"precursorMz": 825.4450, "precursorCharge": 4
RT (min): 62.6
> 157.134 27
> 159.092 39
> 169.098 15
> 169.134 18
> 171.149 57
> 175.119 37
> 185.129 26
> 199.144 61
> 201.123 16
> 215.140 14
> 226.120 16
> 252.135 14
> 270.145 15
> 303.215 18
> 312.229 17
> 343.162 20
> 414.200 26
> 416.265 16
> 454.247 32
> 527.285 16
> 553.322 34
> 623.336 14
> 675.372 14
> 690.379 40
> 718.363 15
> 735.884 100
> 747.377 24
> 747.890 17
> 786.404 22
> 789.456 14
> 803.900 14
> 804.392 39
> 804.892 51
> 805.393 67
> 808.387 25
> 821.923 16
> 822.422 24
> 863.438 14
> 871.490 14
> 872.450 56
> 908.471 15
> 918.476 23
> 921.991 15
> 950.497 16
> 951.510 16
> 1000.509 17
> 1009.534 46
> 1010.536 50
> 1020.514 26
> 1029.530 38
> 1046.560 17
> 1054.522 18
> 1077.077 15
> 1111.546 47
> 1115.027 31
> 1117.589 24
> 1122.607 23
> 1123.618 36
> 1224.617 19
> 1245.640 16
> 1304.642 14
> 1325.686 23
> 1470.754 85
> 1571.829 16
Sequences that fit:
- VVIAYEPVWAIGTGVTATPQQAQEVHHQLR, 99%
Mods: none
Theoretical neutral mass: 3297.7258 Da
Share of listed intensity explained: 58%
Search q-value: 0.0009
Neutral mass: 3297.751 Da
Assignments: 157.134 internal IA-CO; 159.092 immonium W; 171.149 a2; 175.119 y1; 185.129 internal IA; 199.144 b2; 201.123 internal VT; 226.120 internal PQ; 252.135 internal ATP-H2O; 270.145 internal ATP; 312.229 b3; 416.265 y3; 454.247 internal PVWA; 553.322 y4; 623.336 y10^2+; 675.372 b6; 690.379 y5; 735.884 y12^2+; 786.404 y13^2+; 789.456 y6; 821.923 y14^2+; 822.422 y14^2+ M+1; 863.438 y15-H2O^2+; 871.490 b8; 872.450 y15^2+; 918.476 y7; 921.991 y16^2+; 950.497 y17^2+; 1020.514 y19-H2O^2+; 1029.530 y19^2+; 1046.560 y8; 1077.077 y20-H2O^2+; 1117.589 y9; 1245.640 y10; 1470.754 y12; 1571.829 y13

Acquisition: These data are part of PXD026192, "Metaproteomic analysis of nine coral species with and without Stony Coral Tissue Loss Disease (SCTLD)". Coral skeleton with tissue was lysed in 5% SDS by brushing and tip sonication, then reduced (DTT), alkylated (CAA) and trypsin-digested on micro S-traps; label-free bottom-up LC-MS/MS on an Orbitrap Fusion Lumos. Recorded for this sample: organism: Pseudodiploria clivosa; material: coral nubbin (tissue with skeleton). The proteins had been digested by trypsin. Acquisition was done on Orbitrap Fusion Lumos.